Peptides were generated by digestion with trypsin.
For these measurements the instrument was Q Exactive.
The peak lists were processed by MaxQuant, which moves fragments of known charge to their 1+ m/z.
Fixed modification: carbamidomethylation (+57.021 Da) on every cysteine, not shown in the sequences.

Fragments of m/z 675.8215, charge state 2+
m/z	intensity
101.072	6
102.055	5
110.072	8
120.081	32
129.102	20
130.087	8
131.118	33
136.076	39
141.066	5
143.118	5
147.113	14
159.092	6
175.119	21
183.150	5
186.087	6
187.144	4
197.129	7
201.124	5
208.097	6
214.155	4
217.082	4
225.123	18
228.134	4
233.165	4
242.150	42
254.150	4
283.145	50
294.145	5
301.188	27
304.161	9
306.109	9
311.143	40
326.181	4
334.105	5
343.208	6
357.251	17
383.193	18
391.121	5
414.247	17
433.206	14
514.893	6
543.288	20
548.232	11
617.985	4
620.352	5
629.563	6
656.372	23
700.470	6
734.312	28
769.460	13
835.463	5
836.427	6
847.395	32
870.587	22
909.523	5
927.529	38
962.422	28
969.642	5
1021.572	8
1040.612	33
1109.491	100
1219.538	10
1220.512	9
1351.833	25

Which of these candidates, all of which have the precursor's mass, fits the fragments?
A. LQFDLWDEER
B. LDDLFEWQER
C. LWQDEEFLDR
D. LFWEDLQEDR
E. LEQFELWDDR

Selected: A, LQFDLWDEER.

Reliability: 0.99
Peak identities:
- y1, 175.119
- y2, 304.161
- y3, 433.206
- y4, 548.232
- y5, 734.312
- y6, 847.395
- y7, 962.422
- y8, 1109.491
- b2, 242.150
- y9-H2O, 1219.538
- y9-NH3, 1220.512
- b2-NH3, 225.123
- a2, 214.155
- Q immonium, 101.072
- E immonium, 102.055
- F immonium, 120.081
- W immonium, 159.092